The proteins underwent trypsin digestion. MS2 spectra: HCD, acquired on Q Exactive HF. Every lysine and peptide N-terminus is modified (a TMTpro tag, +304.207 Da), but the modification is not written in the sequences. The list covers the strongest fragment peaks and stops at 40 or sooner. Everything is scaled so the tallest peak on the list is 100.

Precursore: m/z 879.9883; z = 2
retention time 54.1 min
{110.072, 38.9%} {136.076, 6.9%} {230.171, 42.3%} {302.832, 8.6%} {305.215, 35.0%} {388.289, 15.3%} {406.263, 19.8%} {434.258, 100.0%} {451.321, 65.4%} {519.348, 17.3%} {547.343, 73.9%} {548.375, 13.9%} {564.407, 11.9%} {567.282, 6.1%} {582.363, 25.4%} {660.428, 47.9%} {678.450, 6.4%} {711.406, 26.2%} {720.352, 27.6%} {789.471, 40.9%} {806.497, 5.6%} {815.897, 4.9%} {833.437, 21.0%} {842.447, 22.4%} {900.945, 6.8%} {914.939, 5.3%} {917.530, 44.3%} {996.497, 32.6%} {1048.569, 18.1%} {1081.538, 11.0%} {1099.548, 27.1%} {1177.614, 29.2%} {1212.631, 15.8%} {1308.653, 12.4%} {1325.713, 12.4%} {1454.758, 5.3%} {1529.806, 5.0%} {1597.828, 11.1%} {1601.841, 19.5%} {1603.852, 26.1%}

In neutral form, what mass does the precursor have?
Neutral mass = 2 × (m/z − 1.00728) = 1757.962 Da.

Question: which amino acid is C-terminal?
K = lysine.

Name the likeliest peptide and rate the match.
EIIEQMEMK
Match confidence: 0.99

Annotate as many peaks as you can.
451.321 y1, 582.363 y2, 711.406 y3, 842.447 y4, 1099.548 y6, 1212.631 y7, 1325.713 y8, 434.258 b1, 547.343 b2, 660.428 b3, 789.471 b4, 917.530 b5, 1048.569 b6, 1177.614 b7, 1308.653 b8, 1081.538 y6-H2O, 406.263 a1, 519.348 a2, 305.215 tag ion

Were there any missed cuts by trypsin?
There are none.

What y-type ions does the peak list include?
y1, y2, y3, y4, y6, y7 and y8.